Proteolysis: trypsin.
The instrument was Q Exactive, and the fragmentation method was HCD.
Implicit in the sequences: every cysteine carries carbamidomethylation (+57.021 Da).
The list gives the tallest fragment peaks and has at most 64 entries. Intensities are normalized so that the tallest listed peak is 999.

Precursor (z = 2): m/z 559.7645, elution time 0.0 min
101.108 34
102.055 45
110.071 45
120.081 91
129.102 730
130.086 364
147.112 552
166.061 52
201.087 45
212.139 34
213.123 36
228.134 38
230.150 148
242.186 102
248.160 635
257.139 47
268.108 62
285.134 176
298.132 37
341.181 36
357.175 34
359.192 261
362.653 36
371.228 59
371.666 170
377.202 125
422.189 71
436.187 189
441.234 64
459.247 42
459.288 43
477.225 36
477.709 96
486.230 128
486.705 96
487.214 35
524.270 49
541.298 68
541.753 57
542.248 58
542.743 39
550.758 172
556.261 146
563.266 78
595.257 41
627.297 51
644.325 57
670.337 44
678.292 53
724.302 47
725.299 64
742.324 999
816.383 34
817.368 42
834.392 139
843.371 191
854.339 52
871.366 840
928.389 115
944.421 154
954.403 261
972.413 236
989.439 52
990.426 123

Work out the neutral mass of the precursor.
The value is 1117.514 Da, the product of (m/z − 1.00728) and 2.

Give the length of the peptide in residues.
Residue count: 9.

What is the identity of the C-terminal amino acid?
The residue is lysine (K).

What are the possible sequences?
FHRDADETK
ID confidence: 99%
Alternative assignments: none

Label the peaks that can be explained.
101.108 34 imm K
102.055 45 imm E
110.071 45 imm H
120.081 91 imm F
129.102 730 y1-H2O
130.086 364 y1-NH3
147.112 552 y1
166.061 52 ?
201.087 45 ?
212.139 34 ?
213.123 36 ?
228.134 38 ?
230.150 148 y2-H2O
242.186 102 ?
248.160 635 y2
257.139 47 a2
268.108 62 ?
285.134 176 b2
298.132 37 ?
341.181 36 ?
357.175 34 ?
359.192 261 y3-H2O
362.653 36 ?
371.228 59 ?
371.666 170 b6^2
377.202 125 y3
422.189 71 ?
436.187 189 b7^2
441.234 64 b3
459.247 42 ?
459.288 43 ?
477.225 36 y8-H2O^2
477.709 96 b8-H2O^2
486.230 128 y8^2
486.705 96 b8^2
487.214 35 ?
524.270 49 ?
541.298 68 ?
541.753 57 ?
542.248 58 ?
542.743 39 ?
550.758 172 prec-H2O^2
556.261 146 b4
563.266 78 y5
595.257 41 ?
627.297 51 b5
644.325 57 ?
670.337 44 ?
678.292 53 y6
724.302 47 ?
725.299 64 b6-NH3
742.324 999 b6
816.383 34 y7-H2O
817.368 42 y7-NH3
834.392 139 y7
843.371 191 a7
854.339 52 b7-NH3
871.366 840 b7
928.389 115 ?
944.421 154 a8
954.403 261 b8-H2O
972.413 236 b8
989.439 52 ?
990.426 123 ?